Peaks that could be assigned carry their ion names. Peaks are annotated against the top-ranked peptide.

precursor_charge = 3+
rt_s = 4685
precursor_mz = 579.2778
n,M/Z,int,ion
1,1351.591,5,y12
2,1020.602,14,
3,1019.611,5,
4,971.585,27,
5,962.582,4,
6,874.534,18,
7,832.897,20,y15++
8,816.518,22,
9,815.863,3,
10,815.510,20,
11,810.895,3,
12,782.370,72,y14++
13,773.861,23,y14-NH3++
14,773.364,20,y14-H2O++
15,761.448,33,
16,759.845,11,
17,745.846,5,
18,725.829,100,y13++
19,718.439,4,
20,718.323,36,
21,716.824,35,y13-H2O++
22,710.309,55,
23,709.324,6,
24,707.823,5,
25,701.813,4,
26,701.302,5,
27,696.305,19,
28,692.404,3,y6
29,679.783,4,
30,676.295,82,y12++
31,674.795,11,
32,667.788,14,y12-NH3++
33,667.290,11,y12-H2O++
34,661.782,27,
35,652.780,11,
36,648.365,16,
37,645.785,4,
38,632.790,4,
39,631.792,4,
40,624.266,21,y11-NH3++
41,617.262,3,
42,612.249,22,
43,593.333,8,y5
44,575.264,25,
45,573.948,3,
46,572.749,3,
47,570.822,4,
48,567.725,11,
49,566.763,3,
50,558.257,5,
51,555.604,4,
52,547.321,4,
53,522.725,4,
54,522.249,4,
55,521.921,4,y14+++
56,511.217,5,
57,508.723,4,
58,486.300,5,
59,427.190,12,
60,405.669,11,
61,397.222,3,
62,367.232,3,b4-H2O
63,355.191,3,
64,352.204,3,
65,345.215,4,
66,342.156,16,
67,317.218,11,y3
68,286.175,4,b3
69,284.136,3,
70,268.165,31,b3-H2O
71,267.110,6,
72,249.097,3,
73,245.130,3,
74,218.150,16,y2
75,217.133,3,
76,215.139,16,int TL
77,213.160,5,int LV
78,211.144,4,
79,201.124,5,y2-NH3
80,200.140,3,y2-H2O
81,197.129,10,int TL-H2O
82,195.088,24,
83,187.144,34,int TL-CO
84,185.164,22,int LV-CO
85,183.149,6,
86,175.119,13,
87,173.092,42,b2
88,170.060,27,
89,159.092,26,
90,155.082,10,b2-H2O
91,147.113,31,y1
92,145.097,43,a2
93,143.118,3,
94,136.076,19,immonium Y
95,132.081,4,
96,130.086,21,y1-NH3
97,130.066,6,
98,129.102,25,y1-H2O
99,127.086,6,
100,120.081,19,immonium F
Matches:
#1 ATLVSDANAYVFEVAK, carrying a calcium ion in place of two protons (+37.947 Da) at an undetermined site (probable, 90%)
Source protein: Large ribosomal subunit protein uL23 (rplW, A1B029); Observed mass: 1734.812 Da

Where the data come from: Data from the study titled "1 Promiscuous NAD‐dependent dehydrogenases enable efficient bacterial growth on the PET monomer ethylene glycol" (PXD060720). Sample from Paracoccus denitrificans SD1. Conditions of this sample: material: cells. Peptides were generated by digestion with trypsin. Spectra from Orbitrap Exploris 480, fragmentation method HCD.